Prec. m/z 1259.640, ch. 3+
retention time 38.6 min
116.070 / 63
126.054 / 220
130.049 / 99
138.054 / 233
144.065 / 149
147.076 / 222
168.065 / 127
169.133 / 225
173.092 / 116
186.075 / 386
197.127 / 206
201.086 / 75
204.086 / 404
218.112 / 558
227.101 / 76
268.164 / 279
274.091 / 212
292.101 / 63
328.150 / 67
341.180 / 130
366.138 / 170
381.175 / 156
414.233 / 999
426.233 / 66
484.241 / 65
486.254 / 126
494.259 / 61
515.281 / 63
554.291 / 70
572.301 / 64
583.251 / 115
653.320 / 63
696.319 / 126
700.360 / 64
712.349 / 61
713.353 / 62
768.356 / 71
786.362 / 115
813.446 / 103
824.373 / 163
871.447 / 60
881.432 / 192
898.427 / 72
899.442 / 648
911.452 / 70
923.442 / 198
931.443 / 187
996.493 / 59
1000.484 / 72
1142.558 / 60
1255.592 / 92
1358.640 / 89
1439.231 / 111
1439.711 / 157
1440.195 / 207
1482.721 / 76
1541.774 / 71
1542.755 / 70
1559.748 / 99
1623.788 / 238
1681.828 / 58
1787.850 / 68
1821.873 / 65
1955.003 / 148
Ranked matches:
#1 EGVQKEDIPPADLSDQVPDTESETRILLQGTPVAQ at M+1 (90%)
PTMs: none
Share of listed intensity explained: 47%
Backbone bonds with an ion: 11 of 34
Protein match: Complement C3 (C3, P01024)
Location: 955-989
Peak annotations: 147.076 = y1 +Q, 218.112 = y2 +A, 414.233 = y4 +PV, 515.281 = y5 +T, 572.301 = y6 +G, 700.360 = y7 +Q, 813.446 = y8 +L, 1955.003 = y18, 1439.231 = y27(2+), 786.362 = b7, 899.442 = b8 +I, 996.493 = b9 +P, 1821.873 = b17, 911.452 = b17(2+), 1681.828 = b31(2+), 130.049 = y1-NH3, 201.086 = y2-NH3, 554.291 = y6-H2O, 653.320 = b6-H2O, 768.356 = b7-H2O, 881.432 = b8-H2O, 871.447 = a8, 268.164 = internal PVA, 381.175 = internal PPAD, 484.241 = internal PADLS, 486.254 = internal KEDI, 494.259 = internal PPADL

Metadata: In terms of species, the sample is from Homo sapiens. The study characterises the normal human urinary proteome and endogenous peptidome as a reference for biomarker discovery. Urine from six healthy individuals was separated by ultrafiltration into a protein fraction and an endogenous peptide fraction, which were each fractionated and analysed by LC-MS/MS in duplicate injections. Sample details: material: urine; clinical group: healthy; extract: endogenous peptide fraction (ultrafiltrate); fraction: fraction 6; method: LC-MS/MS, Q Exactive. Spectra were acquired by HCD fragmentation.